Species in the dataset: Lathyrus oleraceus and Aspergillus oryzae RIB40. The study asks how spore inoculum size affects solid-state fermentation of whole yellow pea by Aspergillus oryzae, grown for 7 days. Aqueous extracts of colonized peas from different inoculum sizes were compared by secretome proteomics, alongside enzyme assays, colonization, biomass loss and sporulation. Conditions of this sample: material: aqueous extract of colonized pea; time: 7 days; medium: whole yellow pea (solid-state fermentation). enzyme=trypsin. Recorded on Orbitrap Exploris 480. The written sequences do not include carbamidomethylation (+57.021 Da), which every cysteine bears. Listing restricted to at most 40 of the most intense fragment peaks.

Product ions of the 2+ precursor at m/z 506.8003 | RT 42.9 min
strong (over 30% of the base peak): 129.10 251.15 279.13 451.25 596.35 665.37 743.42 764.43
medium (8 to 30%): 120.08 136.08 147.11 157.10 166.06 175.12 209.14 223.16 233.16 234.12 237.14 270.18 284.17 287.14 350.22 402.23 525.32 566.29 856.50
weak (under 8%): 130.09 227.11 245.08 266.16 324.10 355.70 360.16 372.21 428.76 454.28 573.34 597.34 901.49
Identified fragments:
147.11  y(1)+
284.17  y(2)+
454.28  y(4)+
525.32  y(5)+
596.35  y(6)+
743.42  y(7)+
372.21  y(7)++
856.50  y(8)+
428.76  y(8)++
157.10  b(2)+
270.18  b(3)+
130.09  y(1)-NH3+
266.16  y(2)-H2O+
129.10  a(2)+
120.08  immonium F
Call: GVIFAAGLHK
Match confidence: high
Alternative assignments: none
Modifications: none | Formula: C48H77N13O11 | Explained intensity: 31% | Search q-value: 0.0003 | From protein: alanine--glyoxylate transaminase (AO090012000926, Q2UBN8) | Organism: Aspergillus oryzae | Observed mass: 1011.586 Da